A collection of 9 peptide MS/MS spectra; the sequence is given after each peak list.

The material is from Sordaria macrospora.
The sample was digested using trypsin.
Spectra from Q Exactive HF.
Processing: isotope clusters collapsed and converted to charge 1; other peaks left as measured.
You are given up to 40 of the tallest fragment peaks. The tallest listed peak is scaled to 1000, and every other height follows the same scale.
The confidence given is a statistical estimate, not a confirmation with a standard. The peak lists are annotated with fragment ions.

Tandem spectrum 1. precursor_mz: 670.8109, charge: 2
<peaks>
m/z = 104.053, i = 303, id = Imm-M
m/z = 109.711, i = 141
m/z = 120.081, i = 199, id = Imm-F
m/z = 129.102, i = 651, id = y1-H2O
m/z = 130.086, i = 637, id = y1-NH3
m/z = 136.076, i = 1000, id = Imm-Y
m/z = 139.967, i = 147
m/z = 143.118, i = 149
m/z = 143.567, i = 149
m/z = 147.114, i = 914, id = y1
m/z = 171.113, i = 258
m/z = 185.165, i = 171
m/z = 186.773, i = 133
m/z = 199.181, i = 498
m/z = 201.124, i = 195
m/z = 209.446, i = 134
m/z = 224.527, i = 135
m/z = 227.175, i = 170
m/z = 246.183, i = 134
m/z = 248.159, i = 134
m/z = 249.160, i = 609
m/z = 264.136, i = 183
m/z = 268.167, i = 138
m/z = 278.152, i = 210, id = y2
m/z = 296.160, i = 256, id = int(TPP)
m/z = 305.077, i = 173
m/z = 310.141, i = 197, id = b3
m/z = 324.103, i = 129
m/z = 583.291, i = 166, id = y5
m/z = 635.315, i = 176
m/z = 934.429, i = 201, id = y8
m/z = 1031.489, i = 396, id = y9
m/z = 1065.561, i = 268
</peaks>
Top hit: [Gln->pyro-Glu]-QTPPTSYFASMK
Match probability: 0.90

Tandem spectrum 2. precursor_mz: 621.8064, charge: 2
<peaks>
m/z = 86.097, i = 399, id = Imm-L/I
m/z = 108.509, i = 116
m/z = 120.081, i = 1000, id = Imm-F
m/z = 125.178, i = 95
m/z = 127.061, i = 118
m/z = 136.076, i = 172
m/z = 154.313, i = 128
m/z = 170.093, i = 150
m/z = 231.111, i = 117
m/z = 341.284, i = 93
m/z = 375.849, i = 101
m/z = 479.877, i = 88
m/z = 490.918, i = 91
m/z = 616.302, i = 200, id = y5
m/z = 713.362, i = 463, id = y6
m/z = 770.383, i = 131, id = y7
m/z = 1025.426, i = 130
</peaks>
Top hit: [Gln->pyro-Glu]-QIFTGPPENTR
Match probability: 0.90

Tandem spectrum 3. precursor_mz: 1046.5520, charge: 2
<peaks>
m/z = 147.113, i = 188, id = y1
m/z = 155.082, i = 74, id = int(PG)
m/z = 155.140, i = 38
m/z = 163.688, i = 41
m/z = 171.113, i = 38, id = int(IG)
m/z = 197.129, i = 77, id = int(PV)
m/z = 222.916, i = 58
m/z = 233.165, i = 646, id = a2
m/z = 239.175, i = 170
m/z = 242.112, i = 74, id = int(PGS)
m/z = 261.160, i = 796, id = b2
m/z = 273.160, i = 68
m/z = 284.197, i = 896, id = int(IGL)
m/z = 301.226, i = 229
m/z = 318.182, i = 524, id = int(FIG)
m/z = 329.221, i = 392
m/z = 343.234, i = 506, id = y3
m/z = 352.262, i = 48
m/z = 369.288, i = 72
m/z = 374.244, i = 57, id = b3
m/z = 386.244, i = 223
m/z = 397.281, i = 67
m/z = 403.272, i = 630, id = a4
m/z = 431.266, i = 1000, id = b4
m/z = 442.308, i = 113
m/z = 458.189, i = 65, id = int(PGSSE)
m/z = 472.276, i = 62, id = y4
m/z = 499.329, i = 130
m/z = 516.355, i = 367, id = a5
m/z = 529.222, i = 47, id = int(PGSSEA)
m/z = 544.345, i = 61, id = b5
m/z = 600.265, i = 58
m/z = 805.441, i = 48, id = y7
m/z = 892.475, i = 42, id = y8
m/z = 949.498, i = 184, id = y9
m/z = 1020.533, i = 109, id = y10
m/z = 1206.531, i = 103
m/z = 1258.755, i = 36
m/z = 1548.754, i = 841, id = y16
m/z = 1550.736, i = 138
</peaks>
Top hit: LFIGLPGSSEAAGSGYLEPVK
Match probability: 0.99

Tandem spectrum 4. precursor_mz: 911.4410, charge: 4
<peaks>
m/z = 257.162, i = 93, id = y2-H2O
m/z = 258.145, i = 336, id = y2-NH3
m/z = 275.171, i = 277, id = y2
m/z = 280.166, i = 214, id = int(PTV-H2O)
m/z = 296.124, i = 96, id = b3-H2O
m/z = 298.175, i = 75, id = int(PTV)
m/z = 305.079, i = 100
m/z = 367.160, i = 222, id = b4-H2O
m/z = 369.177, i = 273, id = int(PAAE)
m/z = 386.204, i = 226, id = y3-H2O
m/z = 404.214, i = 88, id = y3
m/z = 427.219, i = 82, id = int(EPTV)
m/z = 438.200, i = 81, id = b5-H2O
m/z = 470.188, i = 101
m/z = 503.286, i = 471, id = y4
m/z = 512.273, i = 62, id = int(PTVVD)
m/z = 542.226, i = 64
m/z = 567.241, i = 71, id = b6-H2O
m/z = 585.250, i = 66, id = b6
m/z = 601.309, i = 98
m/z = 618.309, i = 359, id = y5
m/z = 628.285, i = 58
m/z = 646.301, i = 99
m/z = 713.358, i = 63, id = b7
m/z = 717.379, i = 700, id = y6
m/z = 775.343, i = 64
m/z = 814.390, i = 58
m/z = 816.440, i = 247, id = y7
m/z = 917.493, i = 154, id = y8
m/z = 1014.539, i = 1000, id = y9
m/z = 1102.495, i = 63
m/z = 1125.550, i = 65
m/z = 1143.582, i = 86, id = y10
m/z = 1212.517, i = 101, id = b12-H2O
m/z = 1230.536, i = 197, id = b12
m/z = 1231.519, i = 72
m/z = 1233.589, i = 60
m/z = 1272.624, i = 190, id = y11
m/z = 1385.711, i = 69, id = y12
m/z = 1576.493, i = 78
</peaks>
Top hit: ESPAAEKETSAEPTVENEETKIEEPTVVDVEQK
Match probability: 0.90

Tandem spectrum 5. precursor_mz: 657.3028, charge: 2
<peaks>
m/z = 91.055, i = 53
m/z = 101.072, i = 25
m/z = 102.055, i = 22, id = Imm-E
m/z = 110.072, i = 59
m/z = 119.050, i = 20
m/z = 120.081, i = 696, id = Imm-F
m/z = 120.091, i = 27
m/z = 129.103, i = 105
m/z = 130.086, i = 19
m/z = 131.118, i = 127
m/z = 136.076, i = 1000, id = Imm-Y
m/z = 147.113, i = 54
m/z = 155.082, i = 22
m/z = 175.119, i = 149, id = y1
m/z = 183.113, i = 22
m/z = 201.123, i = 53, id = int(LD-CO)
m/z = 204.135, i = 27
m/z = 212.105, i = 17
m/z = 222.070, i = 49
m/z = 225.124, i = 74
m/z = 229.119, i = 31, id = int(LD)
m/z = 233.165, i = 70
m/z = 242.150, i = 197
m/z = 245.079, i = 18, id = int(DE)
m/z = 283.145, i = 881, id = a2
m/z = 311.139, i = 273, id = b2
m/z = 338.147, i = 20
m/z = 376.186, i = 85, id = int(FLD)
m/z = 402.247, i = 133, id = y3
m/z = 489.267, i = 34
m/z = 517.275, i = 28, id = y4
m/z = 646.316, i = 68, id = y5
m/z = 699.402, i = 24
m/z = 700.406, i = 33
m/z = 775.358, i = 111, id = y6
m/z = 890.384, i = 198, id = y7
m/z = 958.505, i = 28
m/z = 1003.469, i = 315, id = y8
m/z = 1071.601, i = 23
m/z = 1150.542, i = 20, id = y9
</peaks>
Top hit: YFLDEEDLNR
Match probability: 0.99

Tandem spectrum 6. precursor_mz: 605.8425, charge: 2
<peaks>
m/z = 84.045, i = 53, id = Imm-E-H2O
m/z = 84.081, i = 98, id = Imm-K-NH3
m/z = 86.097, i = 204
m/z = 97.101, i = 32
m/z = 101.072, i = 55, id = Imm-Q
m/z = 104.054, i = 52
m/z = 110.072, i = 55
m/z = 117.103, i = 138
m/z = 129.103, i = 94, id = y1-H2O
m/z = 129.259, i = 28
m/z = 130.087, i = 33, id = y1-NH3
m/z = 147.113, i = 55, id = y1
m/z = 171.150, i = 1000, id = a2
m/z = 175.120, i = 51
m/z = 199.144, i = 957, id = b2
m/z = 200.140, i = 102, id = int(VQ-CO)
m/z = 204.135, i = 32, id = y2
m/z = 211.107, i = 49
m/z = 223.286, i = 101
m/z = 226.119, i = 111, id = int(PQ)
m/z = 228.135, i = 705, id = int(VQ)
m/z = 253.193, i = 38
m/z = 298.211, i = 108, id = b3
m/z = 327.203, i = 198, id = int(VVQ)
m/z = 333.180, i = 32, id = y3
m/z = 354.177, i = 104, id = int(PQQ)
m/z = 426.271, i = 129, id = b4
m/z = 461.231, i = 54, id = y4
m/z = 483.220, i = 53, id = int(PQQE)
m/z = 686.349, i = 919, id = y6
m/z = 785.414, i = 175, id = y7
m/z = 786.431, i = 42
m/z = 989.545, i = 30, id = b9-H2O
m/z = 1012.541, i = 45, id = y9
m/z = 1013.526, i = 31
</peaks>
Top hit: VVVQVPQQEGK
Match probability: 0.99

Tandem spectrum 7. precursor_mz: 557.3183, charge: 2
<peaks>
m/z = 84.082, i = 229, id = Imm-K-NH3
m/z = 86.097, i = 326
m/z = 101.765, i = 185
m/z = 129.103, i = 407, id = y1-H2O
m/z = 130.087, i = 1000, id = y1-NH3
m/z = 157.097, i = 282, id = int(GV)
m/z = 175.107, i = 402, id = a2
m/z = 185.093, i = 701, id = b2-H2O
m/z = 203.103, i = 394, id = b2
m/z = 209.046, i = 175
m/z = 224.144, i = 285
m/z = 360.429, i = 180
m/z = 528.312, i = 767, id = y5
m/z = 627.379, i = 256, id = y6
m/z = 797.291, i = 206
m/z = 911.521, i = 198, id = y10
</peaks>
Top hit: TTAGGVVPVGQK
Match probability: 0.90

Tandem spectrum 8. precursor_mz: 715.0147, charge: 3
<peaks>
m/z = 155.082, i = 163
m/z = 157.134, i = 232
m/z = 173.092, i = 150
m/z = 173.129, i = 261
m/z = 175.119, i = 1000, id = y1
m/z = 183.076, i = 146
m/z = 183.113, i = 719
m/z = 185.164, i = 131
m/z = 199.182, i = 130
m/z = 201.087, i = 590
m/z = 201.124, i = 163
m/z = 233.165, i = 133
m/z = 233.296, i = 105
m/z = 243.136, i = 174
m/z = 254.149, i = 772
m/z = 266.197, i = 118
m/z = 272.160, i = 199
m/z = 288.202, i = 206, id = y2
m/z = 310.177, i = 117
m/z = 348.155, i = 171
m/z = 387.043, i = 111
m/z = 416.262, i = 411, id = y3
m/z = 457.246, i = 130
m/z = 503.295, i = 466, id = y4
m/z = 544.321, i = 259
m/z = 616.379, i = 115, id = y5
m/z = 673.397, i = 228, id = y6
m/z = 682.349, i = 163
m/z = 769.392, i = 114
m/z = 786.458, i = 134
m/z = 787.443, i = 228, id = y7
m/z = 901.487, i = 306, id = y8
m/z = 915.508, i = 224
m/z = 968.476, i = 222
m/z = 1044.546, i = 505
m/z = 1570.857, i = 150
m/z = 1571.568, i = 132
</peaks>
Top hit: GSADGNEAQAEVLNNGLSQIR
Match probability: 0.90

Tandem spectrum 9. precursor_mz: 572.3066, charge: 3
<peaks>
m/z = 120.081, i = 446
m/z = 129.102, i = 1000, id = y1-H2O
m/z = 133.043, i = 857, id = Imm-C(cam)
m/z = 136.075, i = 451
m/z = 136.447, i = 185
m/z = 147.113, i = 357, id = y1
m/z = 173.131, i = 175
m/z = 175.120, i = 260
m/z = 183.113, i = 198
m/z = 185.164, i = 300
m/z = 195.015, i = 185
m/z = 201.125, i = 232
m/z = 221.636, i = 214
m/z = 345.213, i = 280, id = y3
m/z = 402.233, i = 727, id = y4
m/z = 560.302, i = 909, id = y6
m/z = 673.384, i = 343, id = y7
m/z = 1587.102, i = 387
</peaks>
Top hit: KTPVEDIC[Carbamidomethyl]VISAGPTK
Match probability: 0.90